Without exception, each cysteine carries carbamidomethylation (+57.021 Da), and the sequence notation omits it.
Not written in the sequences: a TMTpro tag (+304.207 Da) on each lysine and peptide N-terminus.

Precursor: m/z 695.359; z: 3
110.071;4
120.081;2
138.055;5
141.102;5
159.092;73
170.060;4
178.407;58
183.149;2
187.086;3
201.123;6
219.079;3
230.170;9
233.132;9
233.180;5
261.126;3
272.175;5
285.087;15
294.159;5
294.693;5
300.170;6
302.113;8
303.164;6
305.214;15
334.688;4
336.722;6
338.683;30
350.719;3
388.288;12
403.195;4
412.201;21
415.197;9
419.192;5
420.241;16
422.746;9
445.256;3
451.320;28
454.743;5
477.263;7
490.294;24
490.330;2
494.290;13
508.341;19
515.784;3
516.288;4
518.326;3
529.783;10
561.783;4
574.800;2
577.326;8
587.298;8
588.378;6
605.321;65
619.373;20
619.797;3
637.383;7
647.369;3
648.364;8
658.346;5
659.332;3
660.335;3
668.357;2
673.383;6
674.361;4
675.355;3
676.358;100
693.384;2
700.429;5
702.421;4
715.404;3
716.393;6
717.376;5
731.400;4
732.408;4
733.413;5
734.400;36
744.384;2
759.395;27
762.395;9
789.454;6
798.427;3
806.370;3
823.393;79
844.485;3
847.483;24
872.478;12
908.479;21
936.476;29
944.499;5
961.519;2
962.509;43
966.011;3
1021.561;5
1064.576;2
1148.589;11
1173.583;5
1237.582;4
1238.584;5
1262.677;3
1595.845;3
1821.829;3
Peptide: DGQAM(+15.99)LWDLN(-17.03)EGK - 0.75
Ions assigned:
451.320 → y1
508.341 → y2
637.383 → y3
734.400 → y4
847.483 → y5
962.509 → y6
1148.589 → y7
574.800 → y7++
420.241 → b1
477.263 → b2
605.321 → b3
676.358 → b4
823.393 → b5
936.476 → b6
1237.582 → b8
490.330 → y2-H2O
619.373 → y3-H2O
716.393 → y4-H2O
717.376 → y4-NH3
944.499 → y6-H2O
658.346 → b4-H2O
659.332 → b4-NH3
759.395 → b5-CH4SO
806.370 → b5-NH3
872.478 → b6-CH4SO
1173.583 → b8-CH4SO
577.326 → a3
648.364 → a4
908.479 → a6
219.079 → int(AM(+15.99))
233.132 → int(M(+15.99)L-CO)
261.126 → int(M(+15.99)L)
272.175 → int(LW-CO)
300.170 → int(LW)
302.113 → int(WD)
415.197 → int(LWD)
159.092 → imm. W
305.214 → whole tag
1238.584 → b8 isotope

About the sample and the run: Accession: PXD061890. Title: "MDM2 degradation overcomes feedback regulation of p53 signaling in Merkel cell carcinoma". The sample analysed here came from Homo sapiens. Proteolysis: trypsin. The spectra come from Orbitrap Fusion Lumos, and fragmentation was by HCD.